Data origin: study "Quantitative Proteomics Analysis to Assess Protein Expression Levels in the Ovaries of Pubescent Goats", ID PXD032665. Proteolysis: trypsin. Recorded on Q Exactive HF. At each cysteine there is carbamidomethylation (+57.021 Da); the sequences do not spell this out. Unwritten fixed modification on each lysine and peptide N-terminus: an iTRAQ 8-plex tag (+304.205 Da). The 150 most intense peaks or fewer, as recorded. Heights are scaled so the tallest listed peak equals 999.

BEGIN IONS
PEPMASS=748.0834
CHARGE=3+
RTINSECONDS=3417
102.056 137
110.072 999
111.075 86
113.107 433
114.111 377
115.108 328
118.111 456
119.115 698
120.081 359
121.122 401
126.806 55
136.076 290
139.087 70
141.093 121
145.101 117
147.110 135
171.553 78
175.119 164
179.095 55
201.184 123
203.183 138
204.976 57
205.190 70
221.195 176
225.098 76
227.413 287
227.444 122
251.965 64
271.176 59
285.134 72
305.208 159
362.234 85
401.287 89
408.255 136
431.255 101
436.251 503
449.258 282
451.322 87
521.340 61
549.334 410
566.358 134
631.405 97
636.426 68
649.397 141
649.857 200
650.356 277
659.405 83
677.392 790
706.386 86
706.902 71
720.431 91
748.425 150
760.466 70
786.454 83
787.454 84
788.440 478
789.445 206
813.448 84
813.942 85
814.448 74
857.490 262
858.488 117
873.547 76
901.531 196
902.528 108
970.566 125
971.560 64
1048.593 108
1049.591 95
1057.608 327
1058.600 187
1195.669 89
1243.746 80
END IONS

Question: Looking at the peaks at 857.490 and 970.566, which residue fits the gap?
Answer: A residue mass of 113.084, that of leucine or isoleucine (L/I), matches the observed gap of 113.076.

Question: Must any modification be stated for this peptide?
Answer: None.

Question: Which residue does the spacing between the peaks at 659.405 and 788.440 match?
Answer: With a residue mass of 129.043, glutamate (E) matches the gap of 129.035.

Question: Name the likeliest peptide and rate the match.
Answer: GSPLELFHSIAAQGELIR
Probability correct: 99%

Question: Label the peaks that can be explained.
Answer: immonium E 102.06 | immonium H 110.07 | immonium H M+1 111.08 | reporter 113.11 | reporter 114.11 | reporter 115.11 | reporter 118.11 | reporter 119.12 | reporter 121.12 | y1 175.12 | y2-NH3 271.18 | b1 362.23 | y3 401.29 | b2-H2O 431.26 | b2 449.26 | a4 631.41 | b4 659.41 | y7 786.45 | y7 M+1 787.45 | b5 788.44 | b5 M+1 789.45 | y8 857.49 | y8 M+1 858.49 | b6 901.53 | b6 M+1 902.53 | y9 970.57 | b7 1048.59 | b7 M+1 1049.59 | y10 1057.61